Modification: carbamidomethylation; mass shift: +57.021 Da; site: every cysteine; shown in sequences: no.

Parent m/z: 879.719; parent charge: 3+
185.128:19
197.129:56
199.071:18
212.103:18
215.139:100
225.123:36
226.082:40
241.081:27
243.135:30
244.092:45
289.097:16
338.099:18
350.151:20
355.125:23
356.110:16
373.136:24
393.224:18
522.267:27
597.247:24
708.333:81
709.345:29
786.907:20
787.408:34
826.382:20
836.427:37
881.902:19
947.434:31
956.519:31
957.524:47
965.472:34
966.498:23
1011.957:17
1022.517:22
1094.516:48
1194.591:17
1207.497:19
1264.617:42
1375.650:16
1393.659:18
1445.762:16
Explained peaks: 215.139 is a2, 225.123 is b2-18, 226.082 is internal-EN-18, 243.135 is b2, 244.092 is internal-EN, 355.125 is internal-ENE-18, 373.136 is internal-ENE, 393.224 is y3, 522.267 is y4, 597.247 is b5-18, 708.333 is y6, 826.382 is y14^2, 836.427 is y7, 881.902 is y15-17^2, 947.434 is y16^2, 965.472 is y8, 1011.957 is y17^2, 1094.516 is y9, 1264.617 is y11, 1375.650 is y12-18, 1393.659 is y12
Suggested sequence: ELENEENQEEQ[Deamidated]GLEEKGEEFAR
Confidence: 85%
Other contenders: ELENEEN[Deamidated]QEEQGLEEKGEEFAR - 10%; ELENEENQ[Deamidated]EEQGLEEKGEEFAR - 5%
These differ only in where the modification sits.
Share of listed intensity explained: 61%
Source protein: Protein NOXP20 (FAM114A1, Q8IWE2)
Residues: 346-367

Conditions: Organism of origin: Homo sapiens. Sample details: material: eutopic endometrial stromal cells; clinical group: control (no endometriosis); method: SILAC spike-in standard, Q Exactive LC-MS/MS. The proteins underwent trypsin digestion. Ions fragmented via HCD.